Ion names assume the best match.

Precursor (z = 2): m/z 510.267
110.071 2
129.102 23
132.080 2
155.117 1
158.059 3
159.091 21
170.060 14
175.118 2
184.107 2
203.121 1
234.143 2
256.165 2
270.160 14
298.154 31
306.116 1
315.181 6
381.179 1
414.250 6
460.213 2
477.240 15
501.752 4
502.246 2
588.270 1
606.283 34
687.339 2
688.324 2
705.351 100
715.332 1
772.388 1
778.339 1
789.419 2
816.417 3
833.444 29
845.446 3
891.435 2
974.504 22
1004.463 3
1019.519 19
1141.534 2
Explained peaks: y6 (705.351), y5 (606.283), b2-NH3 (298.154), y7 (833.444), immonium W (159.091), precursor (1019.519), y4 (477.240), b2 (315.181), b3 (414.250), precursor-NH3++ (501.752), y7-NH3 (816.417), y1 (175.118), y6-NH3 (688.324), y6-H2O (687.339), y4-NH3 (460.213), y5-H2O (588.270)
Interpretation: WKVETNSR
Match confidence: 0.99
Also possible: none close
Calculated mass: 1018.5196 Da
Bonds covered: 5 of 7
Neutral mass: 1018.519 Da

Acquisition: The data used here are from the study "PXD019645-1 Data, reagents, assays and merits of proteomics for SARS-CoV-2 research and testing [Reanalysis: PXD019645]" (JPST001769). Digestion was done with trypsin. MS instrument: Orbitrap Fusion Lumos.